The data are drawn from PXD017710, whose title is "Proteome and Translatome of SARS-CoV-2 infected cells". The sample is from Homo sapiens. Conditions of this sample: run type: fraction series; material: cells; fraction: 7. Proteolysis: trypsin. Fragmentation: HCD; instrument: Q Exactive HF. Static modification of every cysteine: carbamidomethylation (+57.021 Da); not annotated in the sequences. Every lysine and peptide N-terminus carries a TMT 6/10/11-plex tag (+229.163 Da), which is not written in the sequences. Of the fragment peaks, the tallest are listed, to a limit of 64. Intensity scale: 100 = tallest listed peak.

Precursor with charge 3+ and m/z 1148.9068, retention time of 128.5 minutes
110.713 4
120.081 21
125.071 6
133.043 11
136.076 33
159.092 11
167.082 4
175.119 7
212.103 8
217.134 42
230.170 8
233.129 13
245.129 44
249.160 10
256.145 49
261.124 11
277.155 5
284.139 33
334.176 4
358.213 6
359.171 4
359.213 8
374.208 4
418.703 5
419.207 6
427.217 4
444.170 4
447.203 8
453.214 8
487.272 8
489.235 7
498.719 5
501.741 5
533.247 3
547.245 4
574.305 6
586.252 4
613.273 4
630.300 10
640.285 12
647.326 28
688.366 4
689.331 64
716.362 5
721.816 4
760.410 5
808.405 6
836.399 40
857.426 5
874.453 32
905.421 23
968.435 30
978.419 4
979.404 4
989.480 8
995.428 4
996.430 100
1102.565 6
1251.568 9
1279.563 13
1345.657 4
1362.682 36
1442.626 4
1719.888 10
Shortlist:
1. EQSDFCPWYIGLPFIPYLDNLPNFNR [99%]
PTMs: only the fixed ones
Monoisotopic mass: 3443.6852 Da
Matched intensity: 89%
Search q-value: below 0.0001
Protein match: Eukaryotic peptide chain release factor GTP-binding subunit ERF3A (GSPT1, P15170)
Assignments:
- 996.430: b6
- 689.331: b4
- 256.145: int. PW-28
- 245.129: int. PF
- 217.134: int. PF-28
- 836.399: b5
- 1362.682: y11
- 284.139: int. PW
- 136.076: Imm-Y
- 874.453: y7
- 968.435: a6
- 647.326: y5
- 120.081: Imm-F
- 233.129: int. PY-28
- 1279.563: b8
- 133.043: Imm-C(cam)
- 261.124: int. PY
- 159.092: Imm-W
- 1719.888: y14
- 249.160: int. YI-28
- 630.300: y5-17
- 1251.568: a8
- 447.203: int. PWY
- 230.170: tag ion
- 487.272: b2
- 989.480: y8
- 212.103: int. PN
- 359.213: b1
- 489.235: int. PYLD
- 175.119: y1
- 1102.565: y9
- 419.207: y3-17
- 574.305: b3
- 358.213: int. LPF
- 808.405: a5
- 760.410: y6
- 716.362: int. PYLDNL
- 277.155: int. YI
- 857.426: y7-17
- 334.176: int. YIG
- 978.419: b6-18
- 1345.657: y11-17
- 1442.626: b9
- 359.171: int. PNF
- 444.170: int. CPW
- 979.404: b6-17
- 374.208: int. IPY
- 533.247: y4-17